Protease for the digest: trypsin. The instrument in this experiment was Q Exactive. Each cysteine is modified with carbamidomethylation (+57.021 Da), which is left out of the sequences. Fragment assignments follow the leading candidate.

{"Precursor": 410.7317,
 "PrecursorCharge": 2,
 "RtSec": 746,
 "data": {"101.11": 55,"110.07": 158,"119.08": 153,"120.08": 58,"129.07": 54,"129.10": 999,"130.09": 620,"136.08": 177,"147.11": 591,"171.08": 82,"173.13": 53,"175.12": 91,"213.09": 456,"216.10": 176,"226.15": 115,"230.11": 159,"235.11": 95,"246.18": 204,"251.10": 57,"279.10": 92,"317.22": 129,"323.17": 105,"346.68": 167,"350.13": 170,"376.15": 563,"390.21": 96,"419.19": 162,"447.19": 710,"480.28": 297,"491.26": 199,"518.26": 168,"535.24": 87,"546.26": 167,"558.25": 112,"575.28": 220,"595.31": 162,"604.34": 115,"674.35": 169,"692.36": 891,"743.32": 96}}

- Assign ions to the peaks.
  [(147.11, "y1"), (246.18, "y2"), (317.22, "y3"), (480.28, "y4"), (595.31, "y5"), (692.36, "y6"), (346.68, "y6++"), (226.15, "b2"), (575.28, "b5"), (674.35, "b6"), (129.10, "y1-H2O"), (130.09, "y1-NH3"), (323.17, "b3-H2O"), (558.25, "b5-NH3"), (101.11, "a1"), (213.09, "PD internal"), (235.11, "YA internal"), (251.10, "DY-CO internal"), (279.10, "DY internal"), (350.13, "DYA internal"), (376.15, "PDY internal"), (447.19, "PDYA internal"), (546.26, "PDYAV internal"), (136.08, "immonium Y")]

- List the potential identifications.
  KPDYAVK (very strong, 99%)

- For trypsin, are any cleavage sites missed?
  There are none.